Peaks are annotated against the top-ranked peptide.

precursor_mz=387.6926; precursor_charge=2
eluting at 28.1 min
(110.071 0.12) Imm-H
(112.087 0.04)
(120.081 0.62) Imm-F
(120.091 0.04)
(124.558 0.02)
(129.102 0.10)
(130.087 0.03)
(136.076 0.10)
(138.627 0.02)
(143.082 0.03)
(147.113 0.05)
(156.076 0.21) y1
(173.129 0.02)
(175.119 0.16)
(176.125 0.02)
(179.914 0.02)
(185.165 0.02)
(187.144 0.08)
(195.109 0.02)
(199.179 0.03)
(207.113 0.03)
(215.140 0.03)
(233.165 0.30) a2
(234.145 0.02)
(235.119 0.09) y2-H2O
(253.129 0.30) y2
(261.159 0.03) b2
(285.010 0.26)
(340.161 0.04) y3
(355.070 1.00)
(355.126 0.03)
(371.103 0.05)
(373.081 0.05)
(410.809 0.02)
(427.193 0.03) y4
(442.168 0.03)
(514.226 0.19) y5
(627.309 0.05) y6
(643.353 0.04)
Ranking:
  FLSSSPH - confident, 99%
PTMs: none | Chemical formula: C35H51N9O11 | Calculated mass: 773.3708 Da | Intensity explained: 46% | Cleavages seen: 6 of 6 | Protein match: Tripeptidyl-peptidase 1 (TPP1, O14773) | Position in protein: 429-435 | Protein's organism: Homo sapiens | Peptide ends: one end was not made by the enzyme | Order not shown by the fragments: none

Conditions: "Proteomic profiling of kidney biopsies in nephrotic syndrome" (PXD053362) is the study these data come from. The sample originates from Homo sapiens. Sample details: material: laser-microdissected kidney biopsy tissue (FFPE); clinical group: idiopathic nephrotic syndrome. Peptides were produced with trypsin as the protease. Fragmentation by HCD; spectra measured on Orbitrap Exploris 480.